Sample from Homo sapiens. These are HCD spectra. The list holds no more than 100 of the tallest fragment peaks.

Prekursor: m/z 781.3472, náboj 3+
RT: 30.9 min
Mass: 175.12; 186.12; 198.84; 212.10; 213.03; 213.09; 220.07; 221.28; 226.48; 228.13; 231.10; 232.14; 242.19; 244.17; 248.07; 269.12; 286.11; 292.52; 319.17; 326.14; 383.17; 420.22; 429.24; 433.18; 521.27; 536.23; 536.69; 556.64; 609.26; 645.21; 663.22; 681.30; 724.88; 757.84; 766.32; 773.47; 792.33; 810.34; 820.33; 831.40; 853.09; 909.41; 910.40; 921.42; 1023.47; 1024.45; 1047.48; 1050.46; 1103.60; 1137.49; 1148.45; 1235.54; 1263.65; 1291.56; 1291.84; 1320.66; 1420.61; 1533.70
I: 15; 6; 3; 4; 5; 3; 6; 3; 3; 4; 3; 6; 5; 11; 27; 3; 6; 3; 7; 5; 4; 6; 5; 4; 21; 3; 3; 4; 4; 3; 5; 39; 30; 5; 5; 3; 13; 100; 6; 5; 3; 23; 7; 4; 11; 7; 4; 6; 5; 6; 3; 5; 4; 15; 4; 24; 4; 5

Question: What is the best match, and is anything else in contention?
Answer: SC(+57.02)DNGFKLEGPNNVEC(+57.02)TTSGR
Confidence: probable, 90%

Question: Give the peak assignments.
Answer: 175.12 y1; 212.10 int. PN; 220.07 a2; 232.14 y2; 242.19 int. KL; 248.07 b2; 269.12 int. GPN; 319.17 y3; 326.14 int. PNN; 383.17 int. GPNN; 420.22 y4; 521.27 y5; 609.26 y11-NH3²⁺; 663.22 b6-H2O; 681.30 y6; 757.84 b14-H2O²⁺; 792.33 y7-H2O; 810.34 y7; 831.40 y15²⁺; 909.41 y8; 1023.47 y9; 1137.49 y10; 1291.56 y12; 1420.61 y13; 1533.70 y14

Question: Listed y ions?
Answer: y1, y2, y3, y4, y5, y6, y7, y8, y9, y10, y12, y13, y14 and y15.

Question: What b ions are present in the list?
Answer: b2.